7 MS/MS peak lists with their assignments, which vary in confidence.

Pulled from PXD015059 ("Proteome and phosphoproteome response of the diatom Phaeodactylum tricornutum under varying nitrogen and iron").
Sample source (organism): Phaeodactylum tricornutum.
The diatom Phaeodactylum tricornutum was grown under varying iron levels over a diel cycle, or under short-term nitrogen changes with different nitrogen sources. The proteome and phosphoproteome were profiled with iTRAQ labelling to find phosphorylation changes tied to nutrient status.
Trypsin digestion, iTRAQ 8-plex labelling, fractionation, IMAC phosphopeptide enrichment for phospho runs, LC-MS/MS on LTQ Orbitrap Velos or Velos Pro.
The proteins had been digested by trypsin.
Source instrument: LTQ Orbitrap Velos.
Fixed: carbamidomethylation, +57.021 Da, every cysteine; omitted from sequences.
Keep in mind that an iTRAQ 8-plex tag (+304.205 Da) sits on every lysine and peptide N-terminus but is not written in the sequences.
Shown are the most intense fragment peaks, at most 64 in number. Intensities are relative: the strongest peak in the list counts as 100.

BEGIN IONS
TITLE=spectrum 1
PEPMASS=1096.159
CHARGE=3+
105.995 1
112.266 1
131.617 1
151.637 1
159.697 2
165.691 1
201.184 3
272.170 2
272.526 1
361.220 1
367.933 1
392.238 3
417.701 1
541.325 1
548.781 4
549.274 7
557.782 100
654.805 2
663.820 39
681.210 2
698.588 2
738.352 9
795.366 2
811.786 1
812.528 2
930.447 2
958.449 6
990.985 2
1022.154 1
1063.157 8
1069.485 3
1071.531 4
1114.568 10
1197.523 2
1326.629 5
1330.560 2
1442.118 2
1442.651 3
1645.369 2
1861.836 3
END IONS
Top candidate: SGSSDGYLGS[Phospho]DSFSLDPDPSTGTERNPR picked at isotope +1 - 45%; else SGSSDGYLGSDS[Phospho]FSLDPDPSTGTERNPR picked at isotope +1 - 25%; else SGSSDGYLGSDSFS[Phospho]LDPDPSTGTERNPR picked at isotope +1 - 20%
Peak assignments (first sequence): {"y2": 272.17, "b1": 392.24, "y10-H2O++": 548.78, "y10-NH3++": 549.27, "y10++": 557.78, "y12-H2O++": 654.81, "y12++": 663.82, "b5": 738.35, "b6": 795.37, "a7": 930.45, "b7": 958.45, "precursor-H3PO4+++": 1063.16, "b8": 1071.53, "y10": 1114.57, "y12": 1326.63, "b25-NH3++": 1442.12, "b16-H3PO4": 1861.84}

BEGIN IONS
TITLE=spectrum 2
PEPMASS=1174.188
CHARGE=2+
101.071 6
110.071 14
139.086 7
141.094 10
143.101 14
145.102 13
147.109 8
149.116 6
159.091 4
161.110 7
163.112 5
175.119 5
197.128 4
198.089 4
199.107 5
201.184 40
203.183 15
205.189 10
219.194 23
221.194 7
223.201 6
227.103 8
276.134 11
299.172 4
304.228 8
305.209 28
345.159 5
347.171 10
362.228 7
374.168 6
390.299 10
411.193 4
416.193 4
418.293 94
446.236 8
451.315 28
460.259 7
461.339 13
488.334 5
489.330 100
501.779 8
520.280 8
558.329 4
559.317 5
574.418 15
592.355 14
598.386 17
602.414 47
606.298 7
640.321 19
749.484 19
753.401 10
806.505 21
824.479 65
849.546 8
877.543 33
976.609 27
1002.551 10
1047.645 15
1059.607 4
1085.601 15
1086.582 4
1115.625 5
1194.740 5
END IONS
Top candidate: LAIFGAVAFQSIPEFK picked at isotope +1 - 95%
Peak assignments: {"Q immonium": 101.07, "int(PE-CO)": 199.11, "int(PE)": 227.10, "int(FQ)": 276.13, "int(GAVA)": 299.17, "tag ion": 305.21, "int(AFQ)": 347.17, "int(PEF)": 374.17, "a1": 390.30, "b1": 418.29, "int(VAFQ)": 446.24, "y1": 451.32, "a2": 461.34, "b2": 489.33, "a3": 574.42, "y2": 598.39, "b3": 602.41, "b4": 749.48, "b5": 806.51, "y4": 824.48, "a6": 849.55, "b6": 877.54, "b7": 976.61, "b8": 1047.65}

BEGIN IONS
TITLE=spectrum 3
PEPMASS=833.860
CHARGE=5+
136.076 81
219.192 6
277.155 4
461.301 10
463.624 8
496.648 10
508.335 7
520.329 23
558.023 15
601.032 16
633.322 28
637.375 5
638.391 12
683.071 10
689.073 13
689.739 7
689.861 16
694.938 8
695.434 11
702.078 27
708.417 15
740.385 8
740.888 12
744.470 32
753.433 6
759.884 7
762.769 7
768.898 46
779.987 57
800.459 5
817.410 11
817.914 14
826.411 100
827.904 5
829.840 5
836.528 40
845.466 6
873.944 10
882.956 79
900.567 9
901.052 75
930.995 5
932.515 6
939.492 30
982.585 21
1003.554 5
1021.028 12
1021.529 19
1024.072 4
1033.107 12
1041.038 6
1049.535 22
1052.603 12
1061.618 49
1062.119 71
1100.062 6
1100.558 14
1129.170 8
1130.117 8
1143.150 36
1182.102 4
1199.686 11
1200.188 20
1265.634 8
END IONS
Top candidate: GVPLKGDIVAIEYTGYLIDGTIFDASHAEGK picked at isotope +3 - 99%
Peak assignments: {"Y immonium": 136.08, "int(YL)": 277.16, "b2": 461.30, "y2": 508.34, "y9++": 633.32, "y3": 637.38, "b7++": 638.39, "y10++": 689.86, "b8++": 694.94, "b8++ isotope": 695.43, "y4": 708.42, "y11++": 740.39, "y11++ isotope": 740.89, "b9++": 744.47, "y12-H2O++": 759.88, "y12++": 768.90, "b10++": 779.99, "y13-H2O++": 817.41, "y13-H2O++ isotope": 817.91, "y13++": 826.41, "b11++": 836.53, "y5": 845.47, "y14-H2O++": 873.94, "y14++": 882.96, "b12++": 901.05, "y15-NH3++": 931.00, "y6": 932.52, "y15++": 939.49, "b13++": 982.59, "y7": 1003.55, "y16++": 1021.03, "y16++ isotope": 1021.53, "b14++": 1033.11, "y17-NH3++": 1041.04, "y17++": 1049.54, "b15-H2O++": 1052.60, "b15++": 1061.62, "b15++ isotope": 1062.12, "y18++": 1100.06, "y8-H2O": 1100.56, "b16++": 1143.15, "b17++": 1199.69, "b17++ isotope": 1200.19, "y9": 1265.63}

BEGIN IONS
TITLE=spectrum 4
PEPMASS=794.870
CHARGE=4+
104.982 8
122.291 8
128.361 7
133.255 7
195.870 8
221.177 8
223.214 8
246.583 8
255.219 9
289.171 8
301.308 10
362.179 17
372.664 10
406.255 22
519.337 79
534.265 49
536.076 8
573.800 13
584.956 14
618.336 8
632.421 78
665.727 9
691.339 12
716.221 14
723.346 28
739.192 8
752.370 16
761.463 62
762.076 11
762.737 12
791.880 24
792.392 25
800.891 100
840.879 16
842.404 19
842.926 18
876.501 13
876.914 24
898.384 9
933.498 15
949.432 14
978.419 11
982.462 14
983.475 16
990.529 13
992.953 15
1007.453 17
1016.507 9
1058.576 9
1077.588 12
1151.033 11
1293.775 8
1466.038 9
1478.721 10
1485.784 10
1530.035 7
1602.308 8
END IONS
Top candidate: TLIEN[Deamidated]GGSSGS[Phospho]STPPTSHVTASPHAENR - 90%
Peak assignments: {"y6++": 362.18, "b1": 406.26, "b2": 519.34, "y15+++": 534.27, "b3": 632.42, "y6": 723.35, "y14++": 752.37, "b4": 761.46, "y15-H2O++": 791.88, "y15-NH3++": 792.39, "y15++": 800.89, "y16-H2O++": 842.40, "b5": 876.50, "b6": 933.50, "y18++": 978.42, "y9": 982.46, "b7": 990.53, "b8": 1077.59, "b13-H3PO4": 1478.72}

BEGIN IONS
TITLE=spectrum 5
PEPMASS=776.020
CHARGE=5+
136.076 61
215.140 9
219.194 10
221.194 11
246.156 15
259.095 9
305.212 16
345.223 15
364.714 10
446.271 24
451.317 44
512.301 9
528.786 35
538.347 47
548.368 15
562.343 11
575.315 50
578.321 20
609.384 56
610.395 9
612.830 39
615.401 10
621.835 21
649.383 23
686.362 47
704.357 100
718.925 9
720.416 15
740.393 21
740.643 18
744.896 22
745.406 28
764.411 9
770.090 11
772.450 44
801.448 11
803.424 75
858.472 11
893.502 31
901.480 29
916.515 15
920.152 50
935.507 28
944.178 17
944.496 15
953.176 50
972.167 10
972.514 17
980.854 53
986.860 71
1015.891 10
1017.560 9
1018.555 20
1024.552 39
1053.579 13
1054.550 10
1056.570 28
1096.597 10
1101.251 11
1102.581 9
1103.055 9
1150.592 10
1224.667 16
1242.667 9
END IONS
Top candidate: SGISPFYVSFVLAPLASNASEVIASQYYASK picked at isotope +1 - 70%; else SGISPFYVSFVLAPLASN[Deamidated]ASEVIASQYYASK - 15%
Peak assignments (first sequence): {"Y immonium": 136.08, "tag ion": 305.21, "y1": 451.32, "y2": 538.35, "b3": 562.34, "y3": 609.38, "b4": 649.38, "y4": 772.45, "b6": 893.50, "y5": 935.51, "b7": 1056.57, "y7": 1150.59, "b9-H2O": 1224.67, "b9": 1242.67}

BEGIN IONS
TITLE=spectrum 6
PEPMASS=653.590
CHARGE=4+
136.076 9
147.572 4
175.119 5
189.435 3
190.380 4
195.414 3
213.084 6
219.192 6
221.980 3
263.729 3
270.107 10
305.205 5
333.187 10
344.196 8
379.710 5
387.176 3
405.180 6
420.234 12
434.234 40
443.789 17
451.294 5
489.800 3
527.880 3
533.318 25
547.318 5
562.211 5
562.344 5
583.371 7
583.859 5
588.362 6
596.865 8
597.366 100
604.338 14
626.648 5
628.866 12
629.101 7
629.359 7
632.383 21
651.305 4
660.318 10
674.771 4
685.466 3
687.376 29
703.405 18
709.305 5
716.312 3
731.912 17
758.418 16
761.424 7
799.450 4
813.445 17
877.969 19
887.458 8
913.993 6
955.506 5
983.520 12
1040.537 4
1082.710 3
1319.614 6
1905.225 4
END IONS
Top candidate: DLVEKPDGYEAT[Phospho]GLTGTR picked at isotope +1 - 99%
Peak assignments: {"Y immonium": 136.08, "y1": 175.12, "int(PD)": 213.08, "int(PDG)": 270.11, "y3": 333.19, "y7-H3PO4++": 344.20, "y8-H3PO4++": 379.71, "b1": 420.23, "y4": 434.23, "b2": 533.32, "y5": 547.32, "int(PDGYE)": 562.21, "int(EK)": 562.34, "b5-H2O++": 588.36, "b5++": 597.37, "y6": 604.34, "b3": 632.38, "y15+++": 660.32, "y7-H3PO4": 687.38, "b7++": 703.41, "y13++": 709.31, "b8++": 731.91, "y8-H3PO4": 758.42, "b4": 761.42, "b9++": 813.45, "b10++": 877.97, "y9-H3PO4": 887.46, "b13-H3PO4++": 983.52, "y13-H3PO4": 1319.61}

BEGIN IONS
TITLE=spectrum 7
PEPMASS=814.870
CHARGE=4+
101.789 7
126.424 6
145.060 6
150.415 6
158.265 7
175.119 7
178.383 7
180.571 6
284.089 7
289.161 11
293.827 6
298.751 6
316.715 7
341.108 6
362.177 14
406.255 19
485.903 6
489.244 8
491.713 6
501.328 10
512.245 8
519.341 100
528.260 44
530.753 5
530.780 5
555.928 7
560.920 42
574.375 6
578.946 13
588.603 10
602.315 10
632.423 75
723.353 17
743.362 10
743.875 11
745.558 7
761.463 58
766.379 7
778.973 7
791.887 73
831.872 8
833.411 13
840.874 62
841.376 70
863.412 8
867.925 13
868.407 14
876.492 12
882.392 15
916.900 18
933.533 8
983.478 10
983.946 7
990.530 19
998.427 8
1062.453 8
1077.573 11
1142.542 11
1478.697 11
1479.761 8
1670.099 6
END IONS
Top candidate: TLIENGGSSGSST[Phospho]PPTSHVTAS[Phospho]PHAENR picked at isotope +1 - 55%; else TLIEN[Deamidated]GGS[Phospho]SGSSTPPTSHVT[Phospho]ASPHAENR - 10%; else TLIENGGSSGSST[Phospho]PPTS[Phospho]HVTASPHAENR picked at isotope +1 - 5%; else other - 30%
Peak assignments (first sequence): {"int(GS)": 145.06, "y1": 175.12, "y2": 289.16, "y6++": 362.18, "b1": 406.26, "y4": 489.24, "b2-H2O": 501.33, "b2": 519.34, "y15+++": 560.92, "b3": 632.42, "y6": 723.35, "y14-H3PO4++": 743.36, "b4": 761.46, "y15-H3PO4++": 791.89, "y15-H2O++": 831.87, "y15++": 840.87, "y15++ isotope": 841.38, "y8-H3PO4": 863.41, "y16-H3PO4++": 882.39, "y9": 1062.45}